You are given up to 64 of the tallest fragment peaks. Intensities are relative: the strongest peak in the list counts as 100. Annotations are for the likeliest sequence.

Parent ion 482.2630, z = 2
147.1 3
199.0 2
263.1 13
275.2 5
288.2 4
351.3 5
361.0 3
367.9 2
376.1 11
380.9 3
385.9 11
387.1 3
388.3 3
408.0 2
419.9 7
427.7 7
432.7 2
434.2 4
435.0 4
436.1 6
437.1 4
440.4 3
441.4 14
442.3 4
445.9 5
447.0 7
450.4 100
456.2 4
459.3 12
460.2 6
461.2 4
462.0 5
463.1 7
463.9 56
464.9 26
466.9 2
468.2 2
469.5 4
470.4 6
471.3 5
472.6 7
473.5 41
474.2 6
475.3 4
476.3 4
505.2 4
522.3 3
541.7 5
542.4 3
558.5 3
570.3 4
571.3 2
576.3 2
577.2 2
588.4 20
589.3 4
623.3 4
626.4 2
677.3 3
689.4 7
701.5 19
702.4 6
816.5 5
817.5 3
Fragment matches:
| m/z | ion |
|---|---|
| 147.1 | y1 |
| 263.1 | b2 |
| 275.2 | y2 |
| 376.1 | b3 |
| 388.3 | y3 |
| 441.4 | y4-H2O |
| 459.3 | y4 |
| 473.5 | prec-H2O(2+) |
| 505.2 | b4 |
| 570.3 | y5-H2O |
| 576.3 | b5 |
| 588.4 | y5 |
| 589.3 | y5 isotope |
| 689.4 | b6 |
| 701.5 | y6 |
| 702.4 | y6 isotope |
| 816.5 | y7 |
Matches: {"M[+15.9949]DIEALKK": "99%"}
Calculated monoisotopic mass: 962.5107 Da
Matched intensity: 32%
Bond coverage: 7 of 7
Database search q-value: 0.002

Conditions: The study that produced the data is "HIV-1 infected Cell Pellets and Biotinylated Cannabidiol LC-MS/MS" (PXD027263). Organism: Homo sapiens. The study asks whether cannabidiol (CBD) acts on autophagy in HIV-1 infected myeloid cells. Lysates of HIV-1 infected U1 monocytes and PMA-differentiated U1 macrophages were pulled down with biotinylated CBD or D-biotin control on streptavidin beads, washed at low (TNE50) or high (TNE300) salt, and bound proteins were identified by LC-MS/MS. Cell lysates incubated with biotinylated CBD or D-biotin, streptavidin-Sepharose pull-down, TNE50/TNE300 washes; on-bead reduction, alkylation, trypsin digest, ZipTip; nanoLC C18 60 min gradient, Orbitrap Fusion DDA with CID. The sample: strain: U1 (HIV-1 infected promonocytic cell line); material: cell lysate, PMA-differentiated monocyte-derived macrophages; treatment: D-biotin (control bait); extract: streptavidin pull-down, high salt wash (TNE300 + 0.1% NP40). The sample was digested using trypsin. The mass spectrometer used was Orbitrap Fusion, with CID as the fragmentation method. The fragment scans are low resolution (about ±0.5 m/z).